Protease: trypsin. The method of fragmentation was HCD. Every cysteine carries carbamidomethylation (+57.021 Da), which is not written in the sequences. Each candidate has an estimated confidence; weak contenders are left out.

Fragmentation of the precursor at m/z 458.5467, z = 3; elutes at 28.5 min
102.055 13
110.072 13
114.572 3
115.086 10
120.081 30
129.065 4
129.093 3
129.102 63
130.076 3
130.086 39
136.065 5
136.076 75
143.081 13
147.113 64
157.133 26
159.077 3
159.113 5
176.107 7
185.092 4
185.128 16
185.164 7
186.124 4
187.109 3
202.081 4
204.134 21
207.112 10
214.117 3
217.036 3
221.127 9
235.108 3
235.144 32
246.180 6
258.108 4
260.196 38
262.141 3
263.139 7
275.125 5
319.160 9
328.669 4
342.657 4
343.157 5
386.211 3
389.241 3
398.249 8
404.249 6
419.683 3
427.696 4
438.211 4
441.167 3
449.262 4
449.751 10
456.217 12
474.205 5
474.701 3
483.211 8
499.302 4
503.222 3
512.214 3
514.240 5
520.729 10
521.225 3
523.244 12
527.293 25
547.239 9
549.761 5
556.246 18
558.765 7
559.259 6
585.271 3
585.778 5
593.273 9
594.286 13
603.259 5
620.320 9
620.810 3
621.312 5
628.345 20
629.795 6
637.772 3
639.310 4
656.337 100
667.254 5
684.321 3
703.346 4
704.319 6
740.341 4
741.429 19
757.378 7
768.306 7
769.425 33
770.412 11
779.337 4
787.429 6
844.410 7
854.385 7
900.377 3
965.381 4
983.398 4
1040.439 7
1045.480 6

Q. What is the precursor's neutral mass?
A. The value is 1372.618 Da, the product of (m/z − 1.00728) and 3.

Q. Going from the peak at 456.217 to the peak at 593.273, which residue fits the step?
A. Gap of 137.056 observed, consistent with residue mass 137.059 for histidine (H).

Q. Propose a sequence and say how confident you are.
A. VYAGENFHHGDK 0.99

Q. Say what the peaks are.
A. 136.076 -> immonium Y | 147.113 -> y1 | 129.102 -> y1-H2O | 130.086 -> y1-NH3 | 235.144 -> a2 | 120.081 -> immonium F | 556.246 -> y10++ | 110.072 -> immonium H | 102.055 -> immonium E | 456.217 -> y4 | 520.729 -> y9++ | 319.160 -> y3 | 547.239 -> y10-H2O++ | 593.273 -> y5 | 483.211 -> y8-H2O++ | 1040.439 -> y9 | 854.385 -> y7 | 263.139 -> b2 | 427.696 -> y7++ | 438.211 -> y4-H2O | 258.108 -> internal AGE | 740.341 -> y6 | 262.141 -> y2 | 637.772 -> y11++ | 900.377 -> b8-H2O | 512.214 -> y9-NH3++